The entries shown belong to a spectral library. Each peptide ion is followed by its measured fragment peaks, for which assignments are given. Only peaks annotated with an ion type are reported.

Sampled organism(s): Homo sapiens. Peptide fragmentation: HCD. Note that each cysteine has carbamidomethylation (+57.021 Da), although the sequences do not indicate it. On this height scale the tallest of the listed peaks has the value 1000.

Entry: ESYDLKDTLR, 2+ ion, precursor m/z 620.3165
136.076; 815 immonium Y / 175.120; 317 y1 / 189.088; 145 a2
199.071; 104 b2-H2O / 217.083; 140 b2 / 279.098; 142 int(YD)
316.690; 113 y5++ / 362.136; 109 b3-H2O / 366.133; 70 int(SYD)
373.234; 388 y6++ / 389.251; 605 y3 / 430.749; 150 y7++
477.164; 314 b4-H2O / 495.173; 92 b4 / 504.281; 664 y4
512.278; 557 y8++ / 555.795; 385 y9++ / 611.310; 896 precursor-H2O++
611.812; 969 precursor-H2O++ iso1 / 632.374; 1000 y5 / 745.459; 706 y6
860.484; 761 y7 / 1023.550; 263 y8
Assignment confidence: high